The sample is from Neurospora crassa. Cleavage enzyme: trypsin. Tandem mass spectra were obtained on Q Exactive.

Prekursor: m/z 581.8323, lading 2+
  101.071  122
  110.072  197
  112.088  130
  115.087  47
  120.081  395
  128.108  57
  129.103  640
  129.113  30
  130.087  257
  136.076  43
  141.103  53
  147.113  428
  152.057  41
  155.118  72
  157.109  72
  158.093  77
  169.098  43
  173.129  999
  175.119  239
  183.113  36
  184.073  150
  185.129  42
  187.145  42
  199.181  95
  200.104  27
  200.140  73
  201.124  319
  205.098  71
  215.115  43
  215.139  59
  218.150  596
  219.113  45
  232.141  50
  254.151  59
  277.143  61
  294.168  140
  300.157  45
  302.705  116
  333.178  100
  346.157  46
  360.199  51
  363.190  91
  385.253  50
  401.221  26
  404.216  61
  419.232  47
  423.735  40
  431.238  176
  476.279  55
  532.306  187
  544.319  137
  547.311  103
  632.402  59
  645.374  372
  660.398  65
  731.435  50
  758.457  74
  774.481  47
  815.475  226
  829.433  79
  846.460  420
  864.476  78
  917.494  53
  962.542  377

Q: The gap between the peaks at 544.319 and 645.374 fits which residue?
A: The gap equals 101.055 and corresponds to threonine (T), which has a residue mass of 101.048.

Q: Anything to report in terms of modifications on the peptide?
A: The answer is no.

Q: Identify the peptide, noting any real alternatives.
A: TVFGITLAQGR
Reliability: 99%

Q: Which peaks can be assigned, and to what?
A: 173.13 a2, 120.08 immonium F, 962.54 y9, 645.37 y6, 201.12 b2, 175.12 y1, 815.48 y8, 431.24 y4, 544.32 y5, 112.09 immonium R-NH3, 101.07 immonium Q, 158.09 y1-NH3, 758.46 y7, 157.11 y1-H2O, 360.20 y3, 232.14 y2, 419.23 int(FGIT), 215.12 y2-NH3, 183.11 b2-H2O, 129.11 immonium R

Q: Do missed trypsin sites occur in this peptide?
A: Zero.